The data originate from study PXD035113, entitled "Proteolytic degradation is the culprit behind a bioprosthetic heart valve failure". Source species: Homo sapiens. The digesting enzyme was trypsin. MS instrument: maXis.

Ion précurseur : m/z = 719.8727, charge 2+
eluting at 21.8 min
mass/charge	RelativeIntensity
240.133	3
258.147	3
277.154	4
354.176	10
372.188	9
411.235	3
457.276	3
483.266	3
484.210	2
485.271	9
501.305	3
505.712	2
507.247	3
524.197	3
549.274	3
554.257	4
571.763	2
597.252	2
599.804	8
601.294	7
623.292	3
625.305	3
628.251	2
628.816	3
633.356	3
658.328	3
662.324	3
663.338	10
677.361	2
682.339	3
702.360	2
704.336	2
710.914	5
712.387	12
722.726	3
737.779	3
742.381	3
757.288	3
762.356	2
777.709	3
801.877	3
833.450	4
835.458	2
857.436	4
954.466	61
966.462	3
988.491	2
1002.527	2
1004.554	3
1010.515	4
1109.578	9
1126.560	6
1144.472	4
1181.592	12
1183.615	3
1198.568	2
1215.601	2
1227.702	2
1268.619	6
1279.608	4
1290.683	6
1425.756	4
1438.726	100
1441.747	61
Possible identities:
* (cam)-ISNIPDEYFKR (confidence 0.50)
Matched peaks: b2-H2O 240.13; b2 258.15; b3-H2O 354.18; b3 372.19; a4 457.28; b4 485.27; y5 742.38; y7 954.47; y9 1181.59; y10 1268.62; parent 1438.73